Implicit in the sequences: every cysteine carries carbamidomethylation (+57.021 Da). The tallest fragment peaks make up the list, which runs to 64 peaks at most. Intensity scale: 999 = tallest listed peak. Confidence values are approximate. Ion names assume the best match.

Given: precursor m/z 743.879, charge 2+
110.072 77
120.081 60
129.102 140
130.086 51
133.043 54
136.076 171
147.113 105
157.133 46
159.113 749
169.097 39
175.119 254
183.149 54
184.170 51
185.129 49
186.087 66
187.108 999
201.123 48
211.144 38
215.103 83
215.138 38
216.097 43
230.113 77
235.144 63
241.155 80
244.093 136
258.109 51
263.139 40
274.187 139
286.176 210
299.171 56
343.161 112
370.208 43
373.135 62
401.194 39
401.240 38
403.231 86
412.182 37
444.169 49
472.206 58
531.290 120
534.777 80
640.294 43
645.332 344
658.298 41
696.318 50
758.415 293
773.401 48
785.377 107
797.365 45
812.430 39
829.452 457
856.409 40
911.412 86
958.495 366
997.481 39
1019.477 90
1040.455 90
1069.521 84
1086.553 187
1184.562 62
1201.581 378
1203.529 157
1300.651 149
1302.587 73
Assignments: y1 +R (175.119) | y2 +V (274.187) | y3 +E (403.231) | y4 +Q (531.290) | y5 +N (645.332) | y6 +L (758.415) | y7 +A (829.452) | y8 +E (958.495) | y9 +Q (1086.553) | y10 +D (1201.581) | y11 +V (1300.651) | b2 +SV (187.108) | b3 +V (286.176) | b6 +DQE (658.298) | y7-NH3 (812.430) | y9-NH3 (1069.521) | y9-H2O^2 (534.777) | y10-NH3 (1184.562) | b2-H2O (169.097) | b6-H2O (640.294) | a2 (159.113) | int. VD (215.103) | int. DQ-CO (216.097) | int. QE-CO (230.113) | int. DQ (244.093) | int. QE (258.109) | int. VDQ (343.161) | int. DQE (373.135) | int. VDQE (472.206)
Possible sequences:
1. SVVDQEALNQEVR (0.99)
Modified residues: none
Formula: C61H103N19O24
Calculated mass: 1485.7423 Da
Share of listed intensity explained: 71%
From protein: Uncharacterized protein (GL50803_004018, A0A644FAU9)
Taxon: Giardia intestinalis
Stretches of unproven order: S1-V2
Further peaks fit a co-eluting peptide: ALNAVYAPPSEAER (2+), giving b2 (185.129) | b3 (299.171) | b4 (370.208) | y7 (785.377) | y9 (1019.477)

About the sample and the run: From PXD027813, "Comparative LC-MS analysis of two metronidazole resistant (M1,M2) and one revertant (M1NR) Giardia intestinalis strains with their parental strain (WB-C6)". organism=Giardia lamblia ATCC 50803. Proteomic comparison of two UV-mutagenesis-derived, in vitro selected metronidazole-resistant Giardia intestinalis lines (M1, M2) and a spontaneous sensitive revertant (M1NR) with their parental line WB-C6, to find changes underlying metronidazole resistance. Four replicates per line were grown without metronidazole; M1 was also grown with 20 µM metronidazole. Sample conditions: material: trophozoite cells; medium: TYI-S-33; strain: WB-C6; genotype: parental, metronidazole sensitive. The protease here was trypsin. For these measurements the instrument was Q Exactive Plus and fragmentation was done by HCD.